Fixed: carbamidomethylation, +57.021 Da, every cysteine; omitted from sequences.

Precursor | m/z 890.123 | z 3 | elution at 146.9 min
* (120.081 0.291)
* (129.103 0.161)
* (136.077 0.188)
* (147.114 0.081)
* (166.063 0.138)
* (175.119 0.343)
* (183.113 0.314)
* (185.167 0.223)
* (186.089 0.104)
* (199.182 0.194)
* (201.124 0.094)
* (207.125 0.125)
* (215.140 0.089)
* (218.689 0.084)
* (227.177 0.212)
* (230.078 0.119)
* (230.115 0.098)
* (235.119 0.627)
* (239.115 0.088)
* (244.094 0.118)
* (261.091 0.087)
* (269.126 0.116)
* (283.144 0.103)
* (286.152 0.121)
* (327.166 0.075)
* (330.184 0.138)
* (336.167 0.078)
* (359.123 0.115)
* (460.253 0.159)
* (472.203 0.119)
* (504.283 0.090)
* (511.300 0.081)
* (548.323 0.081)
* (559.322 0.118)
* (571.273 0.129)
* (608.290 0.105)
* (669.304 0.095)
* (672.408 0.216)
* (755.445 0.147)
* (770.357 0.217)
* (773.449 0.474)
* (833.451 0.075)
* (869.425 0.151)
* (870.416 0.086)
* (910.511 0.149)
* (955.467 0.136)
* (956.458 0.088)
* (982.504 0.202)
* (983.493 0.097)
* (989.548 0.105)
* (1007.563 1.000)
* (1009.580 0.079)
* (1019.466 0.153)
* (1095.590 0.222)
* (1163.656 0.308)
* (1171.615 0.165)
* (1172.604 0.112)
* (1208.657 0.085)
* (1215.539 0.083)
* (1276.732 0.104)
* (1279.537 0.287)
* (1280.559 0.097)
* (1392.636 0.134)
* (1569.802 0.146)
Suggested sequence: ERPGVM(ox)FADMELIGVPHTIVIGDR, 90%; else ERPGVMFADM(ox)ELIGVPHTIVIGDR, 10%
Chemical formula: C117H190N32O35S2
Explained intensity: 58%
Cleavages seen: 12 of 23
Source protein: Proline--tRNA ligase (proS, B4F249)
Protein's organism: Proteus mirabilis
Order not fixed by the main ion series: E1-R2, P3-D9, M10-E11, G14-V15, I21-D23
Fragment matches (best match):
  175.119 y(1) +R
  460.253 y(4) +IGD
  559.322 y(5) +V
  672.408 y(6) +I
  773.449 y(7) +T
  910.511 y(8) +H
  1007.563 y(9) +P
  504.283 y(9)^2
  1163.656 y(11) +GV
  1276.732 y(12) +I
  286.152 b(2) +ER
  1019.466 b(9)
  1279.537 b(11) +ME
  1392.636 b(12) +L
  755.445 y(7)-18
  989.548 y(9)-18
  269.126 b(2)-17
  669.304 b(6)-17
  955.467 b(9)-64
  199.182 LI-28 internal
  207.125 PH-28 internal
  215.140 TI internal
  227.177 LI internal
  235.119 PH internal
  239.115 HT internal
  261.091 ME internal
  336.167 PHT internal
  548.323 PHTIV internal
  120.081 immonium F
Likely co-fragmented peptide: VLDNEIILVTCGSAFK (2+), giving y(1) 147.114, b(5) 571.273, y(7) 770.357, y(8) 869.425, y(9) 982.504, y(10) 1095.590

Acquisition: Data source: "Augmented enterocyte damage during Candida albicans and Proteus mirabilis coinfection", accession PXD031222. The study covers Candida albicans and Proteus mirabilis HI4320. Sample conditions: strain: HI4320; medium: KBM cell culture medium; treatment: none (unconditioned medium); time: 5 h. Proteins were subjected to digestion with trypsin. Tandem mass spectra were obtained on Q Exactive HF.